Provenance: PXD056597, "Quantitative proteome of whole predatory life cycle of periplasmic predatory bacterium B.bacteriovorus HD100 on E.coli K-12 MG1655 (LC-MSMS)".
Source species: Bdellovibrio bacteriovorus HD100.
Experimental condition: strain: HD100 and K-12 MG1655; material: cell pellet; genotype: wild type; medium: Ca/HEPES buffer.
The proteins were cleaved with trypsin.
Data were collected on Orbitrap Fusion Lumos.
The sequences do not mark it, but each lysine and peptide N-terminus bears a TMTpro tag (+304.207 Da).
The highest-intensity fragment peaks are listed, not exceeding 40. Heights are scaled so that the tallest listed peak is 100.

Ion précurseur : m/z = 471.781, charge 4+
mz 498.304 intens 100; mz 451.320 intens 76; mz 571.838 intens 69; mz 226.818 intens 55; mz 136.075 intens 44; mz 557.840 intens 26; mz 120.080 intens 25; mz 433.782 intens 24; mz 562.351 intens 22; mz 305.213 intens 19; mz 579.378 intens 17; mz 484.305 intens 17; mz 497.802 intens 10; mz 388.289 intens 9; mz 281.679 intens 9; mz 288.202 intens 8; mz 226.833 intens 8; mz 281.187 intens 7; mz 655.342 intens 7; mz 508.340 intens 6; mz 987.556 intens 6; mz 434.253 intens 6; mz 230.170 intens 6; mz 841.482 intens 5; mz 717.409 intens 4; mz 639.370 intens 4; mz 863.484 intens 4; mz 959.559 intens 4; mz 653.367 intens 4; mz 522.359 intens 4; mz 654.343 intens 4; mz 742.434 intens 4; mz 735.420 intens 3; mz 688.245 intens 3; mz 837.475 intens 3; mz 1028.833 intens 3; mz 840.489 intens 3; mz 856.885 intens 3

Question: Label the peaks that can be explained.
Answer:
451.320  y1 +K
579.378  y2 +Q
742.434  y3 +Y
434.253  b1 +E
433.782  b2^2+ +K
498.304  b3^2+ +E
571.838  b4^2+ +F
653.367  b5^2+ +Y
562.351  y2-NH3
281.679  y2-NH3^2+
120.080  imm F
136.075  imm Y
305.213  whole tag

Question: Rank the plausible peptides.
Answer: EKEFYQK
Reliability: 99%
Alternatives: none